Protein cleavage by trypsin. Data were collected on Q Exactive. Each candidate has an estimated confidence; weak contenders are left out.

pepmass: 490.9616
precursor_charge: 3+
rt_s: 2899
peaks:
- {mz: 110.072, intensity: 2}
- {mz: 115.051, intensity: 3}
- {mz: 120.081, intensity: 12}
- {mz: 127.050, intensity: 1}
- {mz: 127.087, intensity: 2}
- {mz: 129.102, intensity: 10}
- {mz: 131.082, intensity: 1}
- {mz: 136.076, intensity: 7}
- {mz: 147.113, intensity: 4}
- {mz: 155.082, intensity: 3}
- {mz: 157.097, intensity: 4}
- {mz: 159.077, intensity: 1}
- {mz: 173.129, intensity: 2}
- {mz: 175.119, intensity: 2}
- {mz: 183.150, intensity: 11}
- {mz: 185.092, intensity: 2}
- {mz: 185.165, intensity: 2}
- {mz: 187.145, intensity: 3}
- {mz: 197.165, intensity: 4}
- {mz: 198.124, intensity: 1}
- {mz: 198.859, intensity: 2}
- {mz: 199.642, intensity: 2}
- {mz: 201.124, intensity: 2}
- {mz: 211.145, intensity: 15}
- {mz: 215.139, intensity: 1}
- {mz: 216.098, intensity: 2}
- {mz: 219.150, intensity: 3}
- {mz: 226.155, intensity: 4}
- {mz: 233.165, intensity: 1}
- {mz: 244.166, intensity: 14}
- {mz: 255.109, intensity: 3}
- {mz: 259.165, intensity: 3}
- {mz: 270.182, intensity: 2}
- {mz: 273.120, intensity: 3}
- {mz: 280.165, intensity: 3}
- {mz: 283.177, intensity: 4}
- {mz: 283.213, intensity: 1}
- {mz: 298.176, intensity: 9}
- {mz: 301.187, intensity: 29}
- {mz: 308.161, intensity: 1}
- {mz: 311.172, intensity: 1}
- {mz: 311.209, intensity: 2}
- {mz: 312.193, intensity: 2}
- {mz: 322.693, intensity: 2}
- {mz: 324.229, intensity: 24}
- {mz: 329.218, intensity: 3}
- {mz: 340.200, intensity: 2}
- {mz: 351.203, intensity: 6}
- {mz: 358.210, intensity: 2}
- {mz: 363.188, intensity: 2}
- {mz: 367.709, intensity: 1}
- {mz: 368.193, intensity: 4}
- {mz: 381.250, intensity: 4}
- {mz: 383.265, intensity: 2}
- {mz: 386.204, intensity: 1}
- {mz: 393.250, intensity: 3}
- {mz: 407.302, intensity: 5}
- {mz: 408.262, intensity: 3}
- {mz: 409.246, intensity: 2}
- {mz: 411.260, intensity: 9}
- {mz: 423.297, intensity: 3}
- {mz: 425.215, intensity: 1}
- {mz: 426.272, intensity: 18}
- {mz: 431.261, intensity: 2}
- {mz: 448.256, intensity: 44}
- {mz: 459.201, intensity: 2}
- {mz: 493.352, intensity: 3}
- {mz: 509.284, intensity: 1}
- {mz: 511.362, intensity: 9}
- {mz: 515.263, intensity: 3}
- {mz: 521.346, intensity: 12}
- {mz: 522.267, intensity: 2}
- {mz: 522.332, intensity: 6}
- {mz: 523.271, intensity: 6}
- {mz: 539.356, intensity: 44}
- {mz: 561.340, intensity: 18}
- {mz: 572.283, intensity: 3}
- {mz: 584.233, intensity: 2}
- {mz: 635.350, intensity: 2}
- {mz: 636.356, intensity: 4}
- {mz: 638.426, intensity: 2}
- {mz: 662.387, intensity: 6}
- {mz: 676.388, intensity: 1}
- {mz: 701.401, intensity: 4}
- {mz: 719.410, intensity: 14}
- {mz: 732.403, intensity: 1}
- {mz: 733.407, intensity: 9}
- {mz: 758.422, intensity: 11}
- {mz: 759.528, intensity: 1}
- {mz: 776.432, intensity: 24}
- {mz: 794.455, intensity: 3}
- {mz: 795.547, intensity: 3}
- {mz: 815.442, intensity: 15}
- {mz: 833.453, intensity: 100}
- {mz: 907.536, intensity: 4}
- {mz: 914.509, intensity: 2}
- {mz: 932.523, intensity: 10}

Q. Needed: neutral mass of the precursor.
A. The calculation (m/z − 1.00728) × 3 returns 1469.863 Da.

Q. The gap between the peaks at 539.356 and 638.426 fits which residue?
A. It works out to 99.070, which fits valine (V) (residue mass 99.068).

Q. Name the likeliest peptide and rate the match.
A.
1. KSPILVGGGTIFGPK: 99%

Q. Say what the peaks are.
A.
* 115.051 = int. GG
* 120.081 = imm. F
* 127.087 = int. GP-CO
* 129.102 = y1-H2O
* 131.082 = int. GT-CO
* 147.113 = y1
* 155.082 = int. GP
* 157.097 = b3++
* 159.077 = int. GT
* 183.150 = int. PI-CO
* 185.092 = int. SP
* 187.145 = int. TI-CO
* 198.124 = b2-H2O
* 211.145 = int. PI
* 215.139 = int. TI
* 216.098 = int. GGT
* 226.155 = y2-H2O
* 244.166 = y2
* 270.182 = b5++
* 273.120 = int. GGGT
* 280.165 = int. SPI-H2O
* 283.177 = y3-H2O
* 298.176 = int. SPI
* 301.187 = y3
* 322.693 = y6-H2O++
* 324.229 = int. PIL
* 351.203 = y7-H2O++
* 383.265 = int. ILVG
* 408.262 = b4-H2O
* 409.246 = b4-NH3
* 411.260 = int. SPIL
* 423.297 = int. PILV
* 426.272 = b4
* 448.256 = y4
* 511.362 = a5
* 521.346 = b5-H2O
* 522.332 = b5-NH3
* 539.356 = b5
* 561.340 = y5
* 638.426 = b6
* 662.387 = y6
* 701.401 = y7-H2O
* 719.410 = y7
* 758.422 = y8-H2O
* 776.432 = y8
* 815.442 = y9-H2O
* 833.453 = y9
* 914.509 = y10-H2O
* 932.523 = y10

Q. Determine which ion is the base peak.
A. What appears at m/z 833.453 is y9, namely the last 9 residues (GGGTIFGPK), charge 1+.

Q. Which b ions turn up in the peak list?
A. b3, b4, b5 and b6.

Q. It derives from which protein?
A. Large ribosomal subunit protein uL4 (rplD, A0A0B7H216, Treponema phagedenis), residues 78 to 92.

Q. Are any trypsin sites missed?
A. 1, namely after K1.